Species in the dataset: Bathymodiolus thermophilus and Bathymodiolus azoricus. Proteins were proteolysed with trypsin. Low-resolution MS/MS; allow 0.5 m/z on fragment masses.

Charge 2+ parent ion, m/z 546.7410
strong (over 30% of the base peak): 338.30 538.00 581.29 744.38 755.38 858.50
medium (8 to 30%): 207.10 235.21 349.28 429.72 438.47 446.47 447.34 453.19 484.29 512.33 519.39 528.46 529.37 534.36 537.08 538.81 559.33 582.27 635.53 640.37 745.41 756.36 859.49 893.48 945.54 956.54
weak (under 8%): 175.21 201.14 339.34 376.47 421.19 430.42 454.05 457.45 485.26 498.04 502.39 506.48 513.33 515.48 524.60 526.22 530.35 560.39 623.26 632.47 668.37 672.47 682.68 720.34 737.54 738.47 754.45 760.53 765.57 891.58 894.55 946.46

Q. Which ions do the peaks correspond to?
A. {"y(1)": 175.21, "y(2)": 338.30, "y(3)": 453.19, "y(4)": 581.29, "y(5)": 744.38, "y(6)": 858.50, "y(6)^2": 429.72, "y(7)": 945.54, "b(2)": 235.21, "b(3)": 349.28, "b(4)": 512.33, "b(5)": 640.37, "b(6)": 755.38, "b(5)-NH3": 623.26, "b(6)-NH3": 738.47, "a(2)": 207.10, "a(4)": 484.29, "prec-H2O^2": 538.00, "y(3) 13C": 454.05, "b(4) 13C": 513.33, "y(4) 13C": 582.27, "y(5) 13C": 745.41, "b(6) 13C": 756.36, "y(6) 13C": 859.49, "y(7) 13C": 946.46}

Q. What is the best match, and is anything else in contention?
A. FSNYQDYR
ID confidence: 0.99